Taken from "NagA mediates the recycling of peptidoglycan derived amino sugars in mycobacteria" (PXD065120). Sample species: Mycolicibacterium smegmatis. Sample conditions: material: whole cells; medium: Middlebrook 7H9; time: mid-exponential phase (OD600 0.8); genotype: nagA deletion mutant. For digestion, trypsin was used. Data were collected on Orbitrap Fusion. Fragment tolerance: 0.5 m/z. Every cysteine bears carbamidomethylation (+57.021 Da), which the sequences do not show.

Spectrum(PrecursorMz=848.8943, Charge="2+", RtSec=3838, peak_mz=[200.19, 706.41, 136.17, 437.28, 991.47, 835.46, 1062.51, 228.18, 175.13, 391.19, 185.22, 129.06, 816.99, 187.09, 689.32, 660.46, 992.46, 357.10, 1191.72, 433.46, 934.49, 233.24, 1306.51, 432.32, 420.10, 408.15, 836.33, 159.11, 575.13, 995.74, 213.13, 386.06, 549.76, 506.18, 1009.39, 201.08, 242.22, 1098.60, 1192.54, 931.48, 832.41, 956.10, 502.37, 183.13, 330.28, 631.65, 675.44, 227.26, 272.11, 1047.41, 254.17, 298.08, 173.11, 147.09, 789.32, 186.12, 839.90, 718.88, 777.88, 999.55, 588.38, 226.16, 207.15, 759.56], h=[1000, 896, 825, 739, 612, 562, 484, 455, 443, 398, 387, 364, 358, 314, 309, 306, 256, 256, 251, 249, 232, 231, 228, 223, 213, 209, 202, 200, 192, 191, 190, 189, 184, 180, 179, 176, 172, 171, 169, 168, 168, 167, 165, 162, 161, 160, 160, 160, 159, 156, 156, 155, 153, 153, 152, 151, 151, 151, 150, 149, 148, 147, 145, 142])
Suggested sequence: NLYDEAGVEPGDVYR
How sure: high, 99%
PTMs: none; Calculated mass: 1695.7740 Da; Explained intensity: 49%; Cleavages seen: 10 of 14; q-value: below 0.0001; Protein: nitric oxide dioxygenase (MSMEG_1336, A0QS38); Stretches of unproven order: N1-L2, P10-D12, V13-Y14
Annotated peaks: 136.17 -> immonium Y | 175.13 -> y1+ | 200.19 -> a2+ | 228.18 -> b2+ | 391.19 -> b3+ | 437.28 -> y3+ | 506.18 -> b4+ | 689.32 -> b6-NH3+ | 706.41 -> y6+ | 835.46 -> y7+ | 836.33 -> y7+ M+1 | 839.90 -> prec-H2O++ | 934.49 -> y8+ | 991.47 -> y9+ | 992.46 -> y9+ M+1 | 1062.51 -> y10+ | 1191.72 -> y11+ | 1192.54 -> y11+ M+1 | 1306.51 -> y12+